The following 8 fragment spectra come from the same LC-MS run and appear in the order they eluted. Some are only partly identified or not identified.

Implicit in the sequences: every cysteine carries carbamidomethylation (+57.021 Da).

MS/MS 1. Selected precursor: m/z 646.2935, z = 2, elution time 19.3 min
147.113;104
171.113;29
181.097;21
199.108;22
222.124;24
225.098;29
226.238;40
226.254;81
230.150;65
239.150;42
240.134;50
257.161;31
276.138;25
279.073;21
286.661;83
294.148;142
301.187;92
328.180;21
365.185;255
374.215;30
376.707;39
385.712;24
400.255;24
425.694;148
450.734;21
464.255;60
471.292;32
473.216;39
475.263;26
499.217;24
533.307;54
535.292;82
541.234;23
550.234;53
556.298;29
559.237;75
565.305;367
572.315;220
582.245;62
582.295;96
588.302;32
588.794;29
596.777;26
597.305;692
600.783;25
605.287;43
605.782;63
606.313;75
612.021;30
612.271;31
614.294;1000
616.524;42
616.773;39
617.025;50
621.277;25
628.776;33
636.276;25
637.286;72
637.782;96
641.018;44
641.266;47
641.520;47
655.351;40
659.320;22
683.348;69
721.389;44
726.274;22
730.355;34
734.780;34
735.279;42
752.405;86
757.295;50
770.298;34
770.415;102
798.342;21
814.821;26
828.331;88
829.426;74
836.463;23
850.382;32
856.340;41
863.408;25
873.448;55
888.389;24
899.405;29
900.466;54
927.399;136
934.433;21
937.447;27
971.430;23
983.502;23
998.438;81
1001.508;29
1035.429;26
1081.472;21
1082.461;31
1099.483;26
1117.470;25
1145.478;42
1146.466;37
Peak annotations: 147.113 (y1); 230.150 (y2-CH4SO); 239.150 (b2-H2O); 240.134 (b2-NH3); 257.161 (b2); 276.138 (y2-H2O); 294.148 (y2); 301.187 (y3-CH4SO); 365.185 (y3); 400.255 (y4-CH4SO); 450.734 (b9-H3PO4^2); 464.255 (y4); 471.292 (y5-CH4SO); 473.216 (b4-H3PO4); 535.292 (y5); 582.245 (y10^2); 597.305 (precursor-H3PO4^2); 614.294 (precursor-CH4SO^2); 637.286 (precursor-H2O^2); 637.782 (precursor-NH3^2); 659.320 (b6-H3PO4); 721.389 (y7); 730.355 (b7-H3PO4); 757.295 (b6); 828.331 (b7); 829.426 (b8-H3PO4); 863.408 (b8-CH4SO); 888.389 (y8); 899.405 (a8); 900.466 (b9-H3PO4); 927.399 (b8); 934.433 (b9-CH4SO); 937.447 (y9-H3PO4); 971.430 (y9-CH4SO); 998.438 (b9); 1035.429 (y9); 1081.472 (b10-CH4SO); 1099.483 (y10-CH4SO); 1117.470 (a10); 1145.478 (b10); 1146.466 (y10-NH3)
Top hit: KQM[Oxidation]S[Phospho]SVAVAM[Oxidation]K
P(correct): 0.95
Bonds covered: 9 of 10
Observed mass: 1290.572 Da

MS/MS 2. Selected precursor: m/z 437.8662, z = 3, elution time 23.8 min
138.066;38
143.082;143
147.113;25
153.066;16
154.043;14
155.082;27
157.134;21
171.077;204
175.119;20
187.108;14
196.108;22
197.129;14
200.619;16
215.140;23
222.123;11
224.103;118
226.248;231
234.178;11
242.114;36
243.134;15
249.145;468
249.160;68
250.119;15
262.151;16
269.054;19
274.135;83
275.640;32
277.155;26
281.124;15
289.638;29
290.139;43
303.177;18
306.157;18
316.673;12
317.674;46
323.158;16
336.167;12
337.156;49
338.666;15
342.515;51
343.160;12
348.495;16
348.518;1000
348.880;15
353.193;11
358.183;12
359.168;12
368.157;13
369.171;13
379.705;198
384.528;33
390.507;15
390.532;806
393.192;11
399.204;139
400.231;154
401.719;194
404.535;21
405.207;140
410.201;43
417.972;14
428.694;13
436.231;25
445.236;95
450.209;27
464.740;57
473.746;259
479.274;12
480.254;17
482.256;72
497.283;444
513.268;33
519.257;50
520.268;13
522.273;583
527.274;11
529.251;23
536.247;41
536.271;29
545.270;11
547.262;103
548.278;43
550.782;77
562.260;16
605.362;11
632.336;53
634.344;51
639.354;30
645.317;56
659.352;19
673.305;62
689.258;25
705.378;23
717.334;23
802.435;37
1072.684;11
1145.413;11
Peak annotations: 171.077 (b2-H3PO4); 175.119 (y1); 200.619 (y4^2); 224.103 (PGS-H2O internal); 242.114 (PGS internal); 249.145 (y5^2); 269.054 (b2); 303.177 (y3); 306.157 (PAH internal); 317.674 (y6^2); 343.160 (TPGS internal); 348.518 (y11^3); 353.193 (y7^2); 359.168 (b8-H3PO4^2); 400.231 (y4); 401.719 (y8^2); 405.207 (precursor-H3PO4^3); 410.201 (PGSPA internal); 436.231 (y9-H2O^2); 445.236 (y9^2); 464.740 (y10-H2O^2); 473.746 (y10^2); 480.254 (y5-NH3); 497.283 (y5); 513.268 (y11-H2O^2); 522.273 (y11^2); 547.262 (PGSPAH internal); 634.344 (y6); 705.378 (y7); 717.334 (b8-H3PO4); 802.435 (y8)
Top hit: S[Phospho]TPGSPAHPPGAR
P(correct): 0.60
Other possibilities: ST[Phospho]PGSPAHPPGAR (prob. 0.35)
The fragments leave the site open.
Observed mass: 1310.577 Da

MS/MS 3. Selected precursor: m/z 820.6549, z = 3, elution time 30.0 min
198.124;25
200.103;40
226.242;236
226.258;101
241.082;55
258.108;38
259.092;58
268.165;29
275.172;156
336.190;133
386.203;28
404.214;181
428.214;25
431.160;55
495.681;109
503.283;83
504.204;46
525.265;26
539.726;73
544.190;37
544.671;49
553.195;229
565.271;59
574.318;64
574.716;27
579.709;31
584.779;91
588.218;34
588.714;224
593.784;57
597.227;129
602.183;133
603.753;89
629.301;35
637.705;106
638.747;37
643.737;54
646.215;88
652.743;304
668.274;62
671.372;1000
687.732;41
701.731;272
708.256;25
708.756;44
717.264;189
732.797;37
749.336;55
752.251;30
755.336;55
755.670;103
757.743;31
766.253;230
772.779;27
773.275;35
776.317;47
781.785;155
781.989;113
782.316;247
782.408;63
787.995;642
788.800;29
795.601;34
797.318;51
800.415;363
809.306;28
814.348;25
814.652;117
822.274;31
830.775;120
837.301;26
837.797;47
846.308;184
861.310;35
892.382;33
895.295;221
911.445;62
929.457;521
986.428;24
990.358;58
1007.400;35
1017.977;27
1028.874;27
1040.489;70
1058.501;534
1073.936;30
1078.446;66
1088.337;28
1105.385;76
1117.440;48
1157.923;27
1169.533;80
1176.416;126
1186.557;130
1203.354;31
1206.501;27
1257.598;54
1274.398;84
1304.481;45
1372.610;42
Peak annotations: 198.124 (b2-H3PO4); 200.103 (AQ internal); 241.082 (EE-H2O internal); 258.108 (QE internal); 259.092 (EE internal); 268.165 (PAV internal); 275.172 (y3); 336.190 (y7^2); 386.203 (y4-H2O); 404.214 (y4); 428.214 (b4-H3PO4); 431.160 (b7-H3PO4^2); 495.681 (b8-H3PO4^2); 503.283 (y5); 525.265 (PAVEGA internal); 544.671 (b8^2); 553.195 (b9-H3PO4^2); 565.271 (b5-H3PO4); 574.318 (y6); 584.779 (y11-H2O^2); 588.714 (b10-H3PO4^2); 593.784 (y11^2); 602.183 (b9^2); 629.301 (y12^2); 637.705 (b10^2); 652.743 (b11-H3PO4^2); 671.372 (y7); 701.731 (b11^2); 717.264 (b12-H3PO4^2); 757.743 (b12-NH3^2); 766.253 (b12^2); 781.785 (b13-H3PO4^2); 782.408 (y8-H2O); 787.995 (precursor-H3PO4^3); 800.415 (y8); 814.652 (precursor-H2O^3); 830.775 (b13^2); 846.308 (b14-H3PO4^2); 861.310 (b7-H3PO4); 895.295 (b14^2); 911.445 (y9-H2O); 929.457 (y9); 990.358 (b8-H3PO4); 1028.874 (b17^2); 1040.489 (y10-H2O); 1058.501 (y10); 1073.936 (y19-H2O^2); 1088.337 (b8); 1105.385 (b9-H3PO4); 1117.440 (y20-H3PO4^2); 1157.923 (y20-NH3^2); 1169.533 (y11-NH3); 1176.416 (b10-H3PO4); 1186.557 (y11); 1203.354 (b9); 1257.598 (y12); 1274.398 (b10); 1304.481 (b11-H3PO4); 1372.610 (y13)
Top hit: KS[Phospho]TEHS[Phospho]EEDAQEEEPAVEGAK
P(correct): 0.65
Other possibilities: KST[Phospho]EHS[Phospho]EEDAQEEEPAVEGAK (prob. 0.35)
The fragments leave the site open.
Observed mass: 2458.943 Da

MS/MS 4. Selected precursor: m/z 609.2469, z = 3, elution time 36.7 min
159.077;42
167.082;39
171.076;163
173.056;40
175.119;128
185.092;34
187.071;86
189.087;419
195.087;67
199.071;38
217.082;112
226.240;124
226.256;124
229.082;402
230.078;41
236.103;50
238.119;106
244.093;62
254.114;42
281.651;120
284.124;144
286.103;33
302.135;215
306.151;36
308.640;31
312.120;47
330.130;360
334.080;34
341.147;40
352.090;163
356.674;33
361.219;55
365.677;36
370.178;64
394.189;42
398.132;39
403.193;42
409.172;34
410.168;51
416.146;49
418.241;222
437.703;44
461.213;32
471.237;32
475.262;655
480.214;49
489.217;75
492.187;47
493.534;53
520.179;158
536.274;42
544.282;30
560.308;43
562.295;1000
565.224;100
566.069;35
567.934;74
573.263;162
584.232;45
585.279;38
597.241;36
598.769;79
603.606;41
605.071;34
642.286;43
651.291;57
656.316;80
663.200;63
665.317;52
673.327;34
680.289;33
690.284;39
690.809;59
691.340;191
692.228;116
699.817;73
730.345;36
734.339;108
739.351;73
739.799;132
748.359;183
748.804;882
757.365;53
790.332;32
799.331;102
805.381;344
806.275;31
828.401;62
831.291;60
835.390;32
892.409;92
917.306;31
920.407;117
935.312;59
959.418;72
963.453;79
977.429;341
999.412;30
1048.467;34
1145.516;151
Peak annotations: 159.077 (GE-CO internal); 167.082 (PS-H2O internal); 173.056 (GD internal); 175.119 (y1); 185.092 (PS internal); 187.071 (GE internal); 189.087 (DT-CO internal); 199.071 (DT-H2O internal); 217.082 (DT internal); 229.082 (b2); 230.078 (GDG internal); 244.093 (AGD internal); 281.651 (y6^2); 302.135 (a3); 312.120 (b3-H2O); 330.130 (b3); 334.080 (PSS[Phospho]-H2O internal); 341.147 (PAGD internal); 352.090 (PSS[Phospho] internal); 361.219 (y3); 365.677 (y8-H2O^2); 394.189 (y9-H2O^2); 403.193 (y9^2); 409.172 (b4-H2O); 418.241 (y4); 475.262 (y5); 480.214 (y11-H2O^2); 489.217 (y11^2); 520.179 (PSS[Phospho]PA internal); 544.282 (y6-H2O); 562.295 (y6); 573.263 (y13^2); 651.291 (y15-H3PO4^2); 663.200 (b6-H2O); 673.327 (y7-H2O); 680.289 (b7-H3PO4); 691.340 (y7); 699.817 (y16-H3PO4^2); 730.345 (y8-H2O); 739.799 (y16-H2O^2); 748.359 (y8); 748.804 (y16^2); 799.331 (y17^2); 805.381 (y9); 831.291 (b8-H2O); 920.407 (y10); 959.418 (y11-H2O); 977.429 (y11); 1048.467 (y12); 1145.516 (y13)
Top hit: [Acetyl]-ADTPSS[Phospho]PAGDGGESGGSVR
P(correct): 0.95
Bonds covered: 14 of 18
Observed mass: 1824.719 Da

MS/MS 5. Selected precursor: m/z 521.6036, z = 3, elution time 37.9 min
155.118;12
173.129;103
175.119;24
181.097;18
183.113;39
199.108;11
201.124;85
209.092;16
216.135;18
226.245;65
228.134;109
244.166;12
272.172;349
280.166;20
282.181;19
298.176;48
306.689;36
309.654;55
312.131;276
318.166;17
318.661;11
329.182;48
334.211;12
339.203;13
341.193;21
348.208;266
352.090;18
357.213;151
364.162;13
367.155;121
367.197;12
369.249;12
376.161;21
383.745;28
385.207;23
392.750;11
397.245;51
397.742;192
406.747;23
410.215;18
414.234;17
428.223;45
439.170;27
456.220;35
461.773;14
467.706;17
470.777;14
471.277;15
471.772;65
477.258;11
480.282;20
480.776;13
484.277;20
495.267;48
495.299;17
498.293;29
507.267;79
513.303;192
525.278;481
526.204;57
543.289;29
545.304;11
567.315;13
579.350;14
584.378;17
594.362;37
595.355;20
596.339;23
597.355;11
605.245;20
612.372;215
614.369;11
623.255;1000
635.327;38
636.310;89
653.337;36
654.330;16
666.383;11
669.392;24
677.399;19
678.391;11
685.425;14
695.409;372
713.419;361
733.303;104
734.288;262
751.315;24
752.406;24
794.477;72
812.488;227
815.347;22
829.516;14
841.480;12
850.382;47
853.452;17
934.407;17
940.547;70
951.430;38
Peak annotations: 173.129 (TV-CO internal); 175.119 (y1); 183.113 (TV-H2O internal); 199.108 (b2-NH3); 201.124 (TV internal); 216.135 (b2); 228.134 (VQ internal); 272.172 (y2); 298.176 (b6-NH3^2); 306.689 (b6^2); 312.131 (y5^2); 329.182 (TVQ internal); 341.193 (y3-H3PO4); 348.208 (b7-H2O^2); 352.090 (PSS[Phospho] internal); 357.213 (b7^2); 367.155 (y6-H2O^2); 376.161 (y6^2); 385.207 (SPTV internal); 397.245 (PTVV internal); 397.742 (b8-H2O^2); 406.747 (b8^2); 414.234 (b4); 428.223 (y4-H3PO4); 439.170 (y3); 461.773 (b9-H2O^2); 467.706 (y8-NH3^2); 470.777 (b9^2); 471.277 (b9^2 13C); 498.293 (PTVVT internal); 513.303 (b5); 525.278 (y5-H3PO4); 526.204 (y4); 584.378 (a6); 594.362 (b6-H2O); 605.245 (y5-H2O); 612.372 (b6); 623.255 (y5); 653.337 (y6-H3PO4); 685.425 (a7); 695.409 (b7-H2O); 713.419 (b7); 733.303 (y6-H2O); 734.288 (y6-NH3); 751.315 (y6); 752.406 (y7-H3PO4); 794.477 (b8-H2O); 812.488 (b8); 850.382 (y7); 853.452 (y8-H3PO4); 934.407 (y8-NH3); 940.547 (b9); 951.430 (y8)
Top hit: KSPTVVTVQPSS[Phospho]PR
P(correct): 0.98
Bonds covered: 11 of 13
Observed mass: 1561.789 Da

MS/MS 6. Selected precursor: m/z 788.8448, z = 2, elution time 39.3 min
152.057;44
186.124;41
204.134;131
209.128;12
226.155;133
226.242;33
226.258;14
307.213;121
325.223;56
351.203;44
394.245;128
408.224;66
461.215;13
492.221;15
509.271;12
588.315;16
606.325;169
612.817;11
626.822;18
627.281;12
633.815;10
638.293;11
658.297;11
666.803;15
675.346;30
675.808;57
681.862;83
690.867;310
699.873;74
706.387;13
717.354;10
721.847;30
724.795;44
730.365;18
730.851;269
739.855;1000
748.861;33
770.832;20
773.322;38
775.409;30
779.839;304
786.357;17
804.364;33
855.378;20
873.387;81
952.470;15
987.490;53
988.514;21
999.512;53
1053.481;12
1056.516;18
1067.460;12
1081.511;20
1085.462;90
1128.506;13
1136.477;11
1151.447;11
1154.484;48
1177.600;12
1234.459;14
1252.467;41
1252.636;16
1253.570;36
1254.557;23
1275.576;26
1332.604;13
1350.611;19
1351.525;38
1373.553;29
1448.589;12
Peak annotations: 186.124 (y2-H2O); 204.134 (y2); 209.128 (b2-NH3); 226.155 (b2); 307.213 (b3-H2O); 325.223 (b3); 351.203 (y3); 394.245 (b4-H3PO4); 408.224 (y4); 492.221 (b4); 509.271 (y5); 588.315 (y6-H2O); 606.325 (y6); 627.281 (y12-H3PO4^2); 638.293 (b12-H3PO4^2); 658.297 (b6-H2O); 666.803 (b13-H3PO4^2); 675.346 (y7-H3PO4); 675.808 (y13-H3PO4^2); 706.387 (b7-H3PO4); 724.795 (y13^2); 739.855 (precursor-H3PO4^2); 773.322 (y7); 779.839 (precursor-H2O^2); 786.357 (b7-H2O); 804.364 (b7); 873.387 (b8-H3PO4); 987.490 (y10-H3PO4); 1067.460 (y10-H2O); 1085.462 (y10); 1128.506 (b11-H3PO4); 1151.447 (b10-H2O); 1154.484 (y11-H3PO4); 1234.459 (y11-H2O); 1252.467 (y11); 1275.576 (b12-H3PO4); 1332.604 (b13-H3PO4); 1350.611 (y13-H3PO4); 1351.525 (y12); 1373.553 (b12); 1448.589 (y13)
Top hit: KPVS[Phospho]PSQS[Phospho]PTGFGK
P(correct): 0.99
Bonds covered: 10 of 13
Observed mass: 1575.675 Da

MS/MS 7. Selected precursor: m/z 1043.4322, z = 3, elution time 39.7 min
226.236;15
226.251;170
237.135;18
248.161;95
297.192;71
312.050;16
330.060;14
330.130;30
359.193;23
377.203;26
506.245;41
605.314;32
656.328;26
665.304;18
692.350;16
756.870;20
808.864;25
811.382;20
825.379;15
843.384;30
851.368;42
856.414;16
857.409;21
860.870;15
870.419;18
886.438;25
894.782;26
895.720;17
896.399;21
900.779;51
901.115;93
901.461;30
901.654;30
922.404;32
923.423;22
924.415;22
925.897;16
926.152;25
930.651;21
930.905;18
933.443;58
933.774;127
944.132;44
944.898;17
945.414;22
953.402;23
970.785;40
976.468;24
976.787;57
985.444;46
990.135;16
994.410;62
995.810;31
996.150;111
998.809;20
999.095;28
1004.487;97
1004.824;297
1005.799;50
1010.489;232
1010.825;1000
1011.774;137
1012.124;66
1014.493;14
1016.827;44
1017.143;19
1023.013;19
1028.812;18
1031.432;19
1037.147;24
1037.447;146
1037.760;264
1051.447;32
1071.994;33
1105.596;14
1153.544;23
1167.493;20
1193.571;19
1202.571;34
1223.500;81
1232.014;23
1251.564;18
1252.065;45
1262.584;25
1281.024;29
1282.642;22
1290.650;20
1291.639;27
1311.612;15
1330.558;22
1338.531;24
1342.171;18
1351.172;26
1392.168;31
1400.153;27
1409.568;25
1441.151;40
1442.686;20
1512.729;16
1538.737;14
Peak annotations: 330.130 (b3); 665.304 (y6); 811.382 (b15-H3PO4^2); 825.379 (b7-H2O); 843.384 (b7); 851.368 (y8); 922.404 (y9); 953.402 (b17^2); 1037.447 (b9-NH3); 1037.760 (precursor-NH3^3); 1051.447 (y10); 1223.500 (y12); 1338.531 (y13); 1409.568 (y14)
Top hit: EAEDLERPNGPKTS[Phospho]DADGDEAGECTSAAR
P(correct): 0.55
Other possibilities: EAEDLERPNGPKT[Phospho]SDADGDEAGECTSAAR (prob. 0.30)
The fragments leave the site open.
Observed mass: 3127.275 Da

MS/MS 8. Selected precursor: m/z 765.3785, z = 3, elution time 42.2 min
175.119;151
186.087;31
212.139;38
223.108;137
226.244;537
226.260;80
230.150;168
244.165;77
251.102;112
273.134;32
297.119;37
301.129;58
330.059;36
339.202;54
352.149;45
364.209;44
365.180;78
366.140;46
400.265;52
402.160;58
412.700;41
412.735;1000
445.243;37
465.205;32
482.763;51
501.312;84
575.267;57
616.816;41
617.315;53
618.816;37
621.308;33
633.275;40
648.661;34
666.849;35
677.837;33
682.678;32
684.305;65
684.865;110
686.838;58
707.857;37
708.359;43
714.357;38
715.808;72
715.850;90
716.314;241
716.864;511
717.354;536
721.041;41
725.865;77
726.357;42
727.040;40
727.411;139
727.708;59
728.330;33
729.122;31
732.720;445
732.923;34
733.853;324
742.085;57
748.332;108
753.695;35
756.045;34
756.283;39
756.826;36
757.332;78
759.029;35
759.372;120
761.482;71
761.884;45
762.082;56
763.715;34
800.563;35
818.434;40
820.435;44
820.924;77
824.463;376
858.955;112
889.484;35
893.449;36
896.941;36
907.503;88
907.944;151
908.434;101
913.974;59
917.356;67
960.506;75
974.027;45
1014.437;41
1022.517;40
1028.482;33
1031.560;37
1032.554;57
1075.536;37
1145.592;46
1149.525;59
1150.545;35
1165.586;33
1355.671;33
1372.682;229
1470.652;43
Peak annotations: 175.119 (y1); 186.087 (AN internal); 212.139 (TK-H2O internal); 223.108 (a2); 230.150 (TK internal); 251.102 (b2); 339.202 (PLQ internal); 352.149 (b3); 364.209 (y6^2); 400.265 (y3); 412.735 (y7^2); 445.243 (b8^2); 482.763 (y9-H3PO4^2); 501.312 (y4); 575.267 (y10^2); 616.816 (b12^2); 617.315 (b12^2 13C); 618.816 (y12-H3PO4^2); 686.838 (b14-H3PO4^2); 727.411 (y6); 732.720 (precursor-H3PO4^3); 759.372 (precursor-H2O^3); 818.434 (b7); 824.463 (y7); 858.955 (y17-H3PO4^2); 889.484 (b8); 907.503 (y8-H3PO4); 907.944 (y17^2); 960.506 (b9); 1022.517 (y19^2); 1031.560 (b10); 1145.592 (b11); 1149.525 (y10); 1165.586 (y11-H3PO4); 1372.682 (b14-H3PO4); 1470.652 (b14)
Top hit: SYTKPLQAAANSGT[Phospho]PPETPKR
P(correct): 0.98
Bonds covered: 14 of 20
Observed mass: 2293.114 Da

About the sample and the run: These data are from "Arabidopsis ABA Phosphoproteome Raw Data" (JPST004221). Biological source: Arabidopsis thaliana. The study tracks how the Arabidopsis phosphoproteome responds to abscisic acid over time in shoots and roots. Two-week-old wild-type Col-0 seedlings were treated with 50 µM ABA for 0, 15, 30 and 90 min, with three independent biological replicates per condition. The sample: strain: Col-0; genotype: wild type; material: shoot; treatment: abscisic acid (ABA); dose: 50 µM; time: 90 min; extract: phosphopeptide enrichment (HAMMOC). The sample was digested using trypsin. How were the spectra acquired? On Q Exactive, using HCD.